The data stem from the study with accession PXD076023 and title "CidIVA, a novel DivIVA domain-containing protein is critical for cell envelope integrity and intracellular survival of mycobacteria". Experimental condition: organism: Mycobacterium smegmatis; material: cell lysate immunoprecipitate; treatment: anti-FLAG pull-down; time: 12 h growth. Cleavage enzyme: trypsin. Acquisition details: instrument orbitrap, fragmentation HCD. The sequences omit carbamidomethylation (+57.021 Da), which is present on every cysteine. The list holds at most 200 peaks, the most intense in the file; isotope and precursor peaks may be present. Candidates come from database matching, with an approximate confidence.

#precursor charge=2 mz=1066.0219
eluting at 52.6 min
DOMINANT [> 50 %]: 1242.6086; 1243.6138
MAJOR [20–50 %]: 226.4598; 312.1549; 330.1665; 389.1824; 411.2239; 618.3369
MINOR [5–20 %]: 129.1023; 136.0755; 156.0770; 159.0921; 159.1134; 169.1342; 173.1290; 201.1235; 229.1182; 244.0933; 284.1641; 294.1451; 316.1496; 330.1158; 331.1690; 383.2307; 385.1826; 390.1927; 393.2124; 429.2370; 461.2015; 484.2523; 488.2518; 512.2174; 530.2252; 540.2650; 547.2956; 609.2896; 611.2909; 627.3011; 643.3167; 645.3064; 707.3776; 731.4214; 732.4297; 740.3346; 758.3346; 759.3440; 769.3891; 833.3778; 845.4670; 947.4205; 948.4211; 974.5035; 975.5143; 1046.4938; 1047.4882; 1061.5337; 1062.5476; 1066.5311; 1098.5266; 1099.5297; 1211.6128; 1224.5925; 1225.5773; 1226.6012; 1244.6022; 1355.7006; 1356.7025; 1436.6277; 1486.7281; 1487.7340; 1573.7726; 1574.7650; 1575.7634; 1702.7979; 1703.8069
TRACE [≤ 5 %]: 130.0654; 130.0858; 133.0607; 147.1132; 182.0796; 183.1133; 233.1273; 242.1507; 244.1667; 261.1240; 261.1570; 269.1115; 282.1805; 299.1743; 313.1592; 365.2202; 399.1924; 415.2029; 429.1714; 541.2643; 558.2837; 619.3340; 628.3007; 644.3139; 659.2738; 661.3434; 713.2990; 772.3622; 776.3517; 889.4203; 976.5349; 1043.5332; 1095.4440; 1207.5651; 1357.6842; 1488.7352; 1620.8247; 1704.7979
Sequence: EVTVESMIPVVNHAINESY (prob. 99%)
Formula: C93H147N23O32S
Explained intensity: 54%
Bonds covered: 12 of 18
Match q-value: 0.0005
Measured neutral mass: 2130.029 Da
Order taken from the database: E1-V2, P9-V10, H13-E17
Matched peaks:
ion	m/z
immonium Y	136.0755
y1	182.0796
a2	201.1235
b2	229.1182
NE internal	244.0933
y2	269.1115
b3-H2O	312.1549
b3-H2O isotope	313.1592
VES internal	316.1496
b3	330.1665
b3 isotope	331.1690
b4-H2O	411.2239
b4	429.2370
b5-H2O	540.2650
b5-H2O isotope	541.2643
PVVNH internal	547.2956
b5	558.2837
PVVNHA internal	618.3369
b6-H2O	627.3011
b6-H2O isotope	628.3007
b6	645.3064
b7-H2O	758.3346
b7-H2O isotope	759.3440
b7	776.3517
y7	833.3778
b8	889.4203
y8	947.4205
y9	1046.4938
y9 isotope	1047.4882
y11-H2O	1224.5925
y11-NH3	1225.5773
y11	1242.6086
y11 isotope	1243.6138
y12	1355.7006
y12 isotope	1356.7025
y13	1486.7281
y13 isotope	1487.7340
y13 2nd isotope	1488.7352
y14	1573.7726
y14 isotope	1574.7650
y14 2nd isotope	1575.7634
y15	1702.7979
y15 isotope	1703.8069
y15 2nd isotope	1704.7979